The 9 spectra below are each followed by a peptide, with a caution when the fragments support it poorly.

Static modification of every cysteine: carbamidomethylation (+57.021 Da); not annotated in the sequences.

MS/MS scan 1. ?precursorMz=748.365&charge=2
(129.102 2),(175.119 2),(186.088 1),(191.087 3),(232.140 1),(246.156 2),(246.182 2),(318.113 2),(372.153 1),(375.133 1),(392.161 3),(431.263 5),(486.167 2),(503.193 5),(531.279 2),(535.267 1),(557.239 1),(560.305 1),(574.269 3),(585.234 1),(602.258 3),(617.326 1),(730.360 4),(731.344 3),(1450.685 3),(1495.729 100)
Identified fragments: none
Top candidate: unidentified

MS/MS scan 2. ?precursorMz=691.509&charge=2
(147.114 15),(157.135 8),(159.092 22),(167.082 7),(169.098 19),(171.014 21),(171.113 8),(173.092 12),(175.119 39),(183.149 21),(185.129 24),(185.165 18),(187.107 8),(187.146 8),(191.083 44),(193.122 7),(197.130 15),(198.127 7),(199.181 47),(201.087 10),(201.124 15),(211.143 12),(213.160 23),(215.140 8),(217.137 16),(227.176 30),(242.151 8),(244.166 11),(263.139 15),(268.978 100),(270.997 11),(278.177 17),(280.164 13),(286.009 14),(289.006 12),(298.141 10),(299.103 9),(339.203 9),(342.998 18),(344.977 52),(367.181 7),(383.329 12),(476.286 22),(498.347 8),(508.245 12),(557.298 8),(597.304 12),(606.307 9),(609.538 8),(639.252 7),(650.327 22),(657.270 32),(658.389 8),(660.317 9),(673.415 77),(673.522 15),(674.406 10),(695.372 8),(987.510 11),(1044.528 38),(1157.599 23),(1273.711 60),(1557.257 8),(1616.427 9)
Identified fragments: none
Top candidate: none found

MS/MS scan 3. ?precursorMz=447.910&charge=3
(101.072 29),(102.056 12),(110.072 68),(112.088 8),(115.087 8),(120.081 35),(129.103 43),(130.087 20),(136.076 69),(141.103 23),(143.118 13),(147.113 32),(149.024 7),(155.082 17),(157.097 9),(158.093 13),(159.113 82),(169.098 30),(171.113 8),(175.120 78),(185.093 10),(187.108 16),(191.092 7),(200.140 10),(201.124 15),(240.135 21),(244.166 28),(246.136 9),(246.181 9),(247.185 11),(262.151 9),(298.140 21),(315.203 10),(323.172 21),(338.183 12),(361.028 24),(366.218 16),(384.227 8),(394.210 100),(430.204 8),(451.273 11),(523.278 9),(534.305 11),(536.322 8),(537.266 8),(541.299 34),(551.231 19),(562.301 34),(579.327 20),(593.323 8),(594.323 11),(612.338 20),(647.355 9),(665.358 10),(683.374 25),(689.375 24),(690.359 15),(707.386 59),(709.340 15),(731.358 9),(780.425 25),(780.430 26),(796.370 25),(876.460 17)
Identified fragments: none
Top candidate: no reliable match

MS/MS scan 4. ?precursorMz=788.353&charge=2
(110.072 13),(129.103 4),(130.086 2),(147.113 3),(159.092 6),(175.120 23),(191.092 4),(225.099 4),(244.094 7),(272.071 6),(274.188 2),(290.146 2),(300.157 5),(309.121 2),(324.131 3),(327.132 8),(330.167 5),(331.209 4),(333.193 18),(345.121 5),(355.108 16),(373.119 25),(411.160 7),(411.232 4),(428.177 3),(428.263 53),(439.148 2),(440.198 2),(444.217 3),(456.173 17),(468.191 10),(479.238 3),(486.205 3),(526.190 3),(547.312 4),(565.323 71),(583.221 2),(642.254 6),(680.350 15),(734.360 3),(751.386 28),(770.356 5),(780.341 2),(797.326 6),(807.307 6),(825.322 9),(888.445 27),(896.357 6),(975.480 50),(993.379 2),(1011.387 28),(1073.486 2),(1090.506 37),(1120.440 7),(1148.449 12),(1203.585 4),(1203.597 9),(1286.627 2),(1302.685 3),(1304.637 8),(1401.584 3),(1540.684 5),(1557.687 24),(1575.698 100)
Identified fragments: none
Top candidate: unidentified

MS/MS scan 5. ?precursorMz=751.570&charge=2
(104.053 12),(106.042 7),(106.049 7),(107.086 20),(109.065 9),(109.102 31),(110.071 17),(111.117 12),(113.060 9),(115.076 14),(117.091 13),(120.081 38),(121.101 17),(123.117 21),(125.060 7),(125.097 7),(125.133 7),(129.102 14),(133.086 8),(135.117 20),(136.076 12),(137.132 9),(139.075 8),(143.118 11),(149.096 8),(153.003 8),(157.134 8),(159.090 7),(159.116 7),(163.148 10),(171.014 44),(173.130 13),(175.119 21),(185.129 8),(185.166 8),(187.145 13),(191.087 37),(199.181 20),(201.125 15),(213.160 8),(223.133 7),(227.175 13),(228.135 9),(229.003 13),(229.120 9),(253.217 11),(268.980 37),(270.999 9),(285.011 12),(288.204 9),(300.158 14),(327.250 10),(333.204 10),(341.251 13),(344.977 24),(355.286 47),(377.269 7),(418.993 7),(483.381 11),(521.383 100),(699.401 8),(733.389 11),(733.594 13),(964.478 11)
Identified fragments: none
Top candidate: no confident match

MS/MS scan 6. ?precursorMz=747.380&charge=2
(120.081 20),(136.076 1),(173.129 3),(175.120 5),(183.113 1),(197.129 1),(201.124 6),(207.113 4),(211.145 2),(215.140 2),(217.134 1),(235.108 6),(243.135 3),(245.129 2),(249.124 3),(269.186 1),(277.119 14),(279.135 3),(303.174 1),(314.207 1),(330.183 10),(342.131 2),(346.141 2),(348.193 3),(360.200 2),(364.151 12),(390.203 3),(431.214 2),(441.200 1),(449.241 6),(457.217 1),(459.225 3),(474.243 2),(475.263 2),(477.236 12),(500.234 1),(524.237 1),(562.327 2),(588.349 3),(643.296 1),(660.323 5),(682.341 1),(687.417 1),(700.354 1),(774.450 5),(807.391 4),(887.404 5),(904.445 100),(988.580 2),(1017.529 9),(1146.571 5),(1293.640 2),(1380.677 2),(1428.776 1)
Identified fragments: none
Top candidate: unknown

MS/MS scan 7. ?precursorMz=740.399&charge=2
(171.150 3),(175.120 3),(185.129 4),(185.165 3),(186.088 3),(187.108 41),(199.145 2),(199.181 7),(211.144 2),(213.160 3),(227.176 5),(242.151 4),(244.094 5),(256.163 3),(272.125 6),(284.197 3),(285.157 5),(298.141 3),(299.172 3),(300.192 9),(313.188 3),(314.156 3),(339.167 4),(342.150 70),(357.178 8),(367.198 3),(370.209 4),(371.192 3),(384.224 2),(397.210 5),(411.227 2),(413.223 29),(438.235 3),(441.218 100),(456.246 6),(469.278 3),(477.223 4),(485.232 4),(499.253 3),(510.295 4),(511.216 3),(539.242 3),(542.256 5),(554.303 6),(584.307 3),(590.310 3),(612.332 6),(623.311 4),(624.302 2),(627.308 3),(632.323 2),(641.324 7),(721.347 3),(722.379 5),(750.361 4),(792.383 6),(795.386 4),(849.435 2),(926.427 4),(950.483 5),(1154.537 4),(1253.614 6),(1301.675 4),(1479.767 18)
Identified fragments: none
Top candidate: unassigned

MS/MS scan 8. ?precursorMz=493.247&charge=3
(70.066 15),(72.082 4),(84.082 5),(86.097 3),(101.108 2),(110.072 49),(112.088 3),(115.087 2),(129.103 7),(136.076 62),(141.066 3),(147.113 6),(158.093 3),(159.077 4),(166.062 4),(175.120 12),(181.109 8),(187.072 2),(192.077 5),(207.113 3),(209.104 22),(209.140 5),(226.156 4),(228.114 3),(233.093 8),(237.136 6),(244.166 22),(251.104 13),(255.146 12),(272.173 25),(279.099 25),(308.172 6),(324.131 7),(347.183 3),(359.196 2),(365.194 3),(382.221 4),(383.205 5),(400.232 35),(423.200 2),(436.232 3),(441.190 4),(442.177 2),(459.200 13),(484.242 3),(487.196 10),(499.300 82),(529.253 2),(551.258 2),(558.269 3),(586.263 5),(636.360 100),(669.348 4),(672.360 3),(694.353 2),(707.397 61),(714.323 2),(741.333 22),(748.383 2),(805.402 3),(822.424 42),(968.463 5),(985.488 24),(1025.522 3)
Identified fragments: none
Top candidate: no confident match

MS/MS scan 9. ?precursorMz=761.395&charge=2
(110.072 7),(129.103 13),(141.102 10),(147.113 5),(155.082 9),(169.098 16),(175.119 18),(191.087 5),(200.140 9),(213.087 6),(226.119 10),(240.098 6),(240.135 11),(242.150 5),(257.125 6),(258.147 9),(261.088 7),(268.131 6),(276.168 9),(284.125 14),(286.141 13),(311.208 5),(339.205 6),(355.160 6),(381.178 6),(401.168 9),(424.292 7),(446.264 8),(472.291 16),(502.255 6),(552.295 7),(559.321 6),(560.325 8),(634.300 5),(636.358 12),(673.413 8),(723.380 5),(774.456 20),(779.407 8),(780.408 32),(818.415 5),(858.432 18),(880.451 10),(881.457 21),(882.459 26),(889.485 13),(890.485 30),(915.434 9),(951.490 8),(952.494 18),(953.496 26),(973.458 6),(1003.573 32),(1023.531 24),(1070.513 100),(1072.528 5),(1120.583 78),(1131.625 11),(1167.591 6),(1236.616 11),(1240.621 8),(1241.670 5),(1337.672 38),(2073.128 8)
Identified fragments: none
Top candidate: unidentified

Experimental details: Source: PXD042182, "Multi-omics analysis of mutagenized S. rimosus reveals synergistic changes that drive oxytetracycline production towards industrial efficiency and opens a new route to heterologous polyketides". The material is from Streptomyces rimosus subsp. rimosus. Multi-omics comparison of wild-type Streptomyces rimosus with a classical-mutagenesis oxytetracycline hyperproducer, and a derivative in which the oxytetracycline cluster was deleted, grown in mannitol minimal medium. Label-free proteomes were taken during the oxytetracycline production phase (24 h) in biological triplicates. The runs here are MaxQuant peak-list partitions that each contain spectra from all samples. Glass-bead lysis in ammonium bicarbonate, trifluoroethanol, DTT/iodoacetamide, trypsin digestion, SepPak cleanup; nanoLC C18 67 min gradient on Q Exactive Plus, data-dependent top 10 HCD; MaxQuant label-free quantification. Proteolysis: trypsin. The peak lists were processed by MaxQuant, which moves fragments of known charge to their 1+ m/z.